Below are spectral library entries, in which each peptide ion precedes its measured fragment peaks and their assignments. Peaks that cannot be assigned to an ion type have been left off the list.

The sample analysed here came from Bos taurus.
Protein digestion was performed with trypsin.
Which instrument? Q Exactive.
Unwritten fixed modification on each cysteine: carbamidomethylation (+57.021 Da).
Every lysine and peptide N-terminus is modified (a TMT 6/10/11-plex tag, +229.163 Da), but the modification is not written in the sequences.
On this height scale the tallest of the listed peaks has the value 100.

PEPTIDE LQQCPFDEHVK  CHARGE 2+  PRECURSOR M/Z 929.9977
110.0716,24 [immonium H]
230.1701,100 [intact tag]
315.2593,20 [a1+]
343.2540,33 [b1+]
360.1552,7 [internal PFD]
376.2753,51 [y1+]
443.3179,6 [a2+]
471.3126,28 [b2+]
475.3437,27 [y2+]
571.3763,8 [a3+]
599.3705,19 [b3+]
612.4028,20 [y3+]
626.2577,5 [internal PFDEH]
723.4350,5 [y4-H2O+]
731.4066,16 [a4+]
741.4454,24 [y4+]
759.4006,23 [b4+]
920.9924,5 [precursor-H2O++]
921.4882,9 [precursor-NH3++]
1003.5288,5 [b6+]
1100.5931,20 [y7+]
1118.5494,24 [b7+]
1247.5919,12 [b8+]
1260.6254,6 [y8+]
1384.6544,9 [b9+]
1483.7083,4 [b10+]
Probability correct: 99%